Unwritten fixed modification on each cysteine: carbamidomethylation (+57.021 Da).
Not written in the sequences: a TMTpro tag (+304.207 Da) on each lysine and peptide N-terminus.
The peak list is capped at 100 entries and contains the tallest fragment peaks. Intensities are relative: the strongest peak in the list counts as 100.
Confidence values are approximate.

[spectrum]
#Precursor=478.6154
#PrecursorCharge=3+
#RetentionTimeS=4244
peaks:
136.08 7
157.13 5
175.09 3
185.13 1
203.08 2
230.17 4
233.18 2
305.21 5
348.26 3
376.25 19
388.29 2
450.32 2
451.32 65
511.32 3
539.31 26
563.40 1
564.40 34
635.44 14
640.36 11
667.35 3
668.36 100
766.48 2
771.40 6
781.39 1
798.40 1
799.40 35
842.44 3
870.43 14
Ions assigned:
451.32 y1
564.40 y2
635.44 y3
766.48 y4
376.25 b1
539.31 b2
668.36 b3
799.40 b4
870.43 b5
781.39 b4-18
348.26 a1
511.32 a2
640.36 a3
771.40 a4
842.44 a5
157.13 AL-28 internal
175.09 MA-28 internal
185.13 AL internal
203.08 MA internal
136.08 Imm-Y
305.21 tag ion
Top hit: AYEMALK (high, 99%)
Modifications: only the fixed ones
Molecular formula: C53[13C]14H110N10[15N]4O17S
Error: -0.1 ppm
Protein match: Glycolipid transfer protein (GLTP, B0BNM9)
Residues: 131-137
Order taken from the database: none

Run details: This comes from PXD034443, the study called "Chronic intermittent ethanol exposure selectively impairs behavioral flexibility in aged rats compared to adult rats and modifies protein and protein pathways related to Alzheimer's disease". This sample is of Rattus norvegicus origin. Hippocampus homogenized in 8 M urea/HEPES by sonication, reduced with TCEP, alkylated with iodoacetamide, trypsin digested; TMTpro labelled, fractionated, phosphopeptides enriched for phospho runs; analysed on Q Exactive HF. Recorded for this sample: material: hippocampus; time: young adult (8 weeks old at start); tmt mix: ethanol gavage and water gavage rats; fraction: 7. Enzyme used for proteolysis: trypsin. The instrument in this experiment was Q Exactive HF.